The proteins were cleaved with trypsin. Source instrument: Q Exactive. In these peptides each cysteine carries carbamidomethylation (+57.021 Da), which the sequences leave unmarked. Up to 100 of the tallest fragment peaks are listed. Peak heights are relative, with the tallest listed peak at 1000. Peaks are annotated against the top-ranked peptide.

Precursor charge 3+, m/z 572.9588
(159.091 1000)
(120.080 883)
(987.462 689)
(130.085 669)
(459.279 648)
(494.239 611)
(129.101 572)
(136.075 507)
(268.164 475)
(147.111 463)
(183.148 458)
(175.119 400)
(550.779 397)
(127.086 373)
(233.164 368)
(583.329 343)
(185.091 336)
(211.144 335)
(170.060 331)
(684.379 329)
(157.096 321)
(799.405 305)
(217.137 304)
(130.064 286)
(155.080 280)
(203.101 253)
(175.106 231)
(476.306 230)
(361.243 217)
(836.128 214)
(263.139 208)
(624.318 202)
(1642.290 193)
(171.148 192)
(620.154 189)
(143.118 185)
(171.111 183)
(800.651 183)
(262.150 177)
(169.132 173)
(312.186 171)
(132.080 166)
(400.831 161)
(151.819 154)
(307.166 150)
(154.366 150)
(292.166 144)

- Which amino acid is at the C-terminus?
  The residue is arginine (R).

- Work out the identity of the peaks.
  175.12,y1+ +R
262.15,y2+ +S
583.33,y5+ +HAL
292.17,y5++
684.38,y6+ +T
799.41,y7+ +D
987.46,y9+ +GM
494.24,y9++
550.78,y10++ +L
624.32,y11++ +F
203.10,b2+ +TT
185.09,b2-H2O+
175.11,a2+
268.16,internal-GPL
120.08,imm(F)

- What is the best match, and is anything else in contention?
  TTGPLFLGMDTHALSR
Estimated confidence: 99%

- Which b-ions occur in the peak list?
  b2.

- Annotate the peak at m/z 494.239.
  The peak at m/z 494.239 belongs to y9++, i.e. the last 9 residues (GMDTHALSR), charge 2+.

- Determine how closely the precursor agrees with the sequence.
  -6.9 ppm, based on a calculated m/z of 572.9628.